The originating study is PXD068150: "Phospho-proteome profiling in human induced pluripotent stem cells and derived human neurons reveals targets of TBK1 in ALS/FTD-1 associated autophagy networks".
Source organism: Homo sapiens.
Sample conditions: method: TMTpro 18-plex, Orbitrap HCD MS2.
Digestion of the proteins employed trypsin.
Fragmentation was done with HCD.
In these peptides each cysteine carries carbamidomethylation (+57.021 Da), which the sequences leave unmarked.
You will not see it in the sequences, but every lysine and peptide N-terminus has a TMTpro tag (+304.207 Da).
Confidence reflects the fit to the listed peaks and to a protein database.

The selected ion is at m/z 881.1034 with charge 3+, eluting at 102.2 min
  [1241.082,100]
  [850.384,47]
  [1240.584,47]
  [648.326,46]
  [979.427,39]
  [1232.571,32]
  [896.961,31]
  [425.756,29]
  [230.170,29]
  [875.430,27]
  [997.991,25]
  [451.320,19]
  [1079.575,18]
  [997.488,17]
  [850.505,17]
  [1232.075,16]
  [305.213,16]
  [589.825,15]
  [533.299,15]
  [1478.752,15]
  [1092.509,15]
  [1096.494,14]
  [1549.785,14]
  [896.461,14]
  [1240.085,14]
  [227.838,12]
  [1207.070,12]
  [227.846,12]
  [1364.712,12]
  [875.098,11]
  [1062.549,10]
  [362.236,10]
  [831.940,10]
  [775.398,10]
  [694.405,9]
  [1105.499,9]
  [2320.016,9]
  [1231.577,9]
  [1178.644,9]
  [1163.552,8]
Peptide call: GGNDSDELANGEVGGDRNEK
ID confidence: 0.99
Elemental formula: C94[13C]14H175N29[15N]4O43 | Calculated mass: 2640.2873 Da | Error: +0.4 ppm | Intensity explained: 58% | Backbone bonds with an ion: 13 of 19 | Protein: Transport and Golgi organization protein 1 homolog (MIA3, Q5JRA6) | Neutral mass: 2640.288 Da | Stretches of unproven order: G2-N3, S5-D6, G11-E12, G14-D16, N18-E19
Ion assignments: 305.213 cleaved tag, 362.236 b(1), 425.756 y(4)++, 451.320 y(1), 533.299 b(3), 589.825 y(8)++, 648.326 b(4), 694.405 y(3), 775.398 y(12)++, 831.940 y(13)++, 850.384 b(6), 850.505 y(4), 875.098 parent-H2O+++, 875.430 parent-NH3+++, 896.461 y(14)++, 979.427 b(7), 997.488 y(16)++, 997.991 y(16)++ M+1, 1062.549 y(7)-NH3, 1079.575 y(7), 1092.509 b(8), 1163.552 b(9), 1178.644 y(8), 1364.712 y(10), 1478.752 y(11), 1549.785 y(12)